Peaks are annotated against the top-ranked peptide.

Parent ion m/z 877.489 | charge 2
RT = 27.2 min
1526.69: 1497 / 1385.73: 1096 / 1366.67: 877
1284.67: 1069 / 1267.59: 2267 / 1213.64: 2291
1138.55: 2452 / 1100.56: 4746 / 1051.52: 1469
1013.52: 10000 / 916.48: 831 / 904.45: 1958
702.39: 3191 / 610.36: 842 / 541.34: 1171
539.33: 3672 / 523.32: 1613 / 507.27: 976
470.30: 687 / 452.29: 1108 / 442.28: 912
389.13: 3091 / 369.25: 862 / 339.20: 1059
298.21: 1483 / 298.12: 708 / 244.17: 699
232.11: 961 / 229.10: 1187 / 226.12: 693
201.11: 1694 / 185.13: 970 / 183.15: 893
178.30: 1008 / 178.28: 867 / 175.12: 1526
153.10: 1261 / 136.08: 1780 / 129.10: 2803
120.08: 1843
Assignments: {"175.12": "y1 +R", "916.48": "y8", "1013.52": "y9 +P", "507.27": "y9^2", "1100.56": "y10 +S", "1213.64": "y11 +L", "1284.67": "y12 +A", "1385.73": "y13 +T", "185.13": "b2 +AL", "298.21": "b3 +L", "369.25": "b4 +A", "470.30": "b5 +T", "541.34": "b6 +A", "452.29": "b5-H2O", "523.32": "b6-H2O"}
Proposed peptides:
1. ALLATALSPPSLSDIER [99%]
Modified residues: none
Elemental formula: C77H132N20O26
Intensity explained: 43%
Bond coverage: 9 of 16
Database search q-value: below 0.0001
Protein match: ATP-dependent RNA helicase TDRD9 (Tdrd9, Q14BI7)
Residues: 549-565
Measured neutral mass: 1752.963 Da
Order not shown by the fragments: A1-L2, P10-E16

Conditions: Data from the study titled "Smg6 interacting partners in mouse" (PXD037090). The sample material stems from Mus musculus. The study asks how the NMD endonuclease SMG6 acts in male germ cells and whether it links to the chromatoid body and the piRNA pathway. Testis lysates from adult mice were immunoprecipitated with anti-SMG6, anti-SMG7 or rabbit IgG control, and the bound proteins were identified by mass spectrometry. Adult mouse testis lysate in nondenaturing buffer; IP with anti-SMG6, anti-SMG7 or rabbit IgG on Dynabeads Protein G; washed; nanoLC (C18, 30 min gradient) Orbitrap MS with HCD data-dependent acquisition. The peptides result from digestion with trypsin. The peptide ions were fragmented by HCD; the mass spectrometer was LTQ Orbitrap Elite.